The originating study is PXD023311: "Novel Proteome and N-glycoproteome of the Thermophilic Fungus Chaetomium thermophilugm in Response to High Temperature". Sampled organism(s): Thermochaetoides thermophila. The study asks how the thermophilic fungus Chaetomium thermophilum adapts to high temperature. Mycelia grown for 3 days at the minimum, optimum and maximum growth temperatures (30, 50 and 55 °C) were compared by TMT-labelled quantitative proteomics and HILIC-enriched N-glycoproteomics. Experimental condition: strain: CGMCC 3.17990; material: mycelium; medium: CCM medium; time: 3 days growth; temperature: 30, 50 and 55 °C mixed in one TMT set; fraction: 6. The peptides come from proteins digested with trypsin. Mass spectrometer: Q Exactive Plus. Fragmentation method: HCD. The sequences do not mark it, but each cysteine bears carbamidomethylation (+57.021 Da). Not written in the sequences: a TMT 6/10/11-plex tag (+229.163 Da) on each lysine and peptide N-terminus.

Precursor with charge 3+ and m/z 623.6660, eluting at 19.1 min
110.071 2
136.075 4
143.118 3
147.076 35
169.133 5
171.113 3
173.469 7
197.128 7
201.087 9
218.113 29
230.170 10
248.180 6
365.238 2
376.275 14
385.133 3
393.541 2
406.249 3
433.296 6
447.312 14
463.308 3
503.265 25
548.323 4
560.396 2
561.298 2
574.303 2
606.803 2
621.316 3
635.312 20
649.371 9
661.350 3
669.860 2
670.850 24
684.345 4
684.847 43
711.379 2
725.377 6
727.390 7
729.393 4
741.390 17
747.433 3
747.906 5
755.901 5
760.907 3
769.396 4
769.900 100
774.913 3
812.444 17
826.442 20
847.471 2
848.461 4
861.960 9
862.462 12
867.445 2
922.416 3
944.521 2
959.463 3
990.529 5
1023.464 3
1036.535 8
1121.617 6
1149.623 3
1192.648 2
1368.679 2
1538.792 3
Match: no reliable match